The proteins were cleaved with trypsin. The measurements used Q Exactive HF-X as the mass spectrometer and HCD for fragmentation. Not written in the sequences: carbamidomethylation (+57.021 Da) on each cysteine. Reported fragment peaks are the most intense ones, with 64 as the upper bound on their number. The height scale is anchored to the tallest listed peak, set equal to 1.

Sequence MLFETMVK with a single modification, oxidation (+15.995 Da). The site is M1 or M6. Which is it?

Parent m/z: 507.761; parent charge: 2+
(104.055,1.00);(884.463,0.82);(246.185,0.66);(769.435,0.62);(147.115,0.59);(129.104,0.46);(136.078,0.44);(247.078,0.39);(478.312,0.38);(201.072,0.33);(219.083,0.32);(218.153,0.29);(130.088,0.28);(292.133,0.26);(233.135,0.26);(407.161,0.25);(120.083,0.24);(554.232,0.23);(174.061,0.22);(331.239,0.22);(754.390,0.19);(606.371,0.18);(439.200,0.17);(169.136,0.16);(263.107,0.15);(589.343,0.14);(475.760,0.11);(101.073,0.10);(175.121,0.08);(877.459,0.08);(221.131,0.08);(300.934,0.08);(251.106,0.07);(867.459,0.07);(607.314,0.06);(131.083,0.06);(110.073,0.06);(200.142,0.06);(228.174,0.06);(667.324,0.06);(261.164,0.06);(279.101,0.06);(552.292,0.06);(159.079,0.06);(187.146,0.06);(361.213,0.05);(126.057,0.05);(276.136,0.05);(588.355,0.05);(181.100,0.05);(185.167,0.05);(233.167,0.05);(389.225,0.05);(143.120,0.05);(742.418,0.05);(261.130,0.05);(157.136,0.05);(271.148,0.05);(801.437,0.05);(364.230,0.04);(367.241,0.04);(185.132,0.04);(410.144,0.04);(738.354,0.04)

b2 at 261.130, y5 at 607.314 and y6 at 754.390 can be explained by M1 but not by M6. So it is M1: M[Oxidation]LFETMVK.

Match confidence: firm
Fragment matches:
104.055  imm M
120.083  imm F
129.104  y1-H2O
130.088  y1-NH3
147.115  y1
228.174  y2-H2O
233.135  a2
246.185  y2
261.130  b2
475.760  prec-CH4SO(2+)
607.314  y5
754.390  y6
Probable co-eluting peptide: MDYQFLAK [z=2] - y2 218.153, b2 247.078, y3 331.239, b3 410.144, y4 478.312, y5 606.371, y6 769.435, y7 884.463